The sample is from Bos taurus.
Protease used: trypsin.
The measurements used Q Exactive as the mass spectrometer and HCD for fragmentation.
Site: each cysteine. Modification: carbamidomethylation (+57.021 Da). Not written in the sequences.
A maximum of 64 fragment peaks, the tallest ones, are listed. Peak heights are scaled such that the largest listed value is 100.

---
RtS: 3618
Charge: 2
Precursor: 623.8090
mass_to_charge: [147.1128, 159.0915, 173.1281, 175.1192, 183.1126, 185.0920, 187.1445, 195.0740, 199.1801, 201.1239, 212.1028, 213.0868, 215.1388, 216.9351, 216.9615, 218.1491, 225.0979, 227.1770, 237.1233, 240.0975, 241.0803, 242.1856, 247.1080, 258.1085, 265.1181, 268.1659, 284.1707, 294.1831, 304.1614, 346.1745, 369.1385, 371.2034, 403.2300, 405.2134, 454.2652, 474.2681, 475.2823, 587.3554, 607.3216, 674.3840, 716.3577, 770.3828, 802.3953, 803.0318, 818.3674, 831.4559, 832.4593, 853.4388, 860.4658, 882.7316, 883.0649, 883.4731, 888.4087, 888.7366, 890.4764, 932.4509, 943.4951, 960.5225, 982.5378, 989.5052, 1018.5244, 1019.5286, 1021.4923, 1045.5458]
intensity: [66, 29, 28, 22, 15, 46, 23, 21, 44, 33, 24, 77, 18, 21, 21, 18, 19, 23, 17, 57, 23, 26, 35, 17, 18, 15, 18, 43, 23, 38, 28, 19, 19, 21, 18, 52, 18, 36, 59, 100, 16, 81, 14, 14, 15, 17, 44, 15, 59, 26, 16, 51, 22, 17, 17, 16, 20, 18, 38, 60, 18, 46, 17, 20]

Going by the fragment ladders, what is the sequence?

The precursor at m/z 623.8090 with charge 2+ has a neutral mass of 1245.603 Da.

y ladder from the C-terminus, baseline water + proton = 19.018:
y1 175.1192: +156.1014 = R
y2 304.1614: +129.0422 = E
y3 403.2300: +99.0686 = V
y4 474.2681: +71.0381 = A
y5 587.3554: +113.0873 = L/I
y6 674.3840: +87.0286 = S
y7 860.4658: +186.0818 = W
y8 989.5052: +129.0394 = E
Between the last y ion and the whole peptide (MH+): 257.11 = a gap (could be A + W, or E + Q, in either order)

So far the sequence reads {257.11}EWSLAVER, with masses in place of the unread parts. L stands for leucine or isoleucine, which have the same mass.

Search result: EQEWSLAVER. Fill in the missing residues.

Gap 257.11 -> EQ (257.101)
Calculated mass 1245.599 Da; observed 1245.603 Da.

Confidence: confident, 99%
Annotation: 159.0915 is immonium W | 175.1192 is y1 | 240.0975 is b2-H2O | 241.0803 is b2-NH3 | 258.1085 is b2 | 294.1831 is y5^2 | 304.1614 is y2 | 369.1385 is b3-H2O | 403.2300 is y3 | 474.2681 is y4 | 587.3554 is y5 | 674.3840 is y6 | 860.4658 is y7 | 989.5052 is y8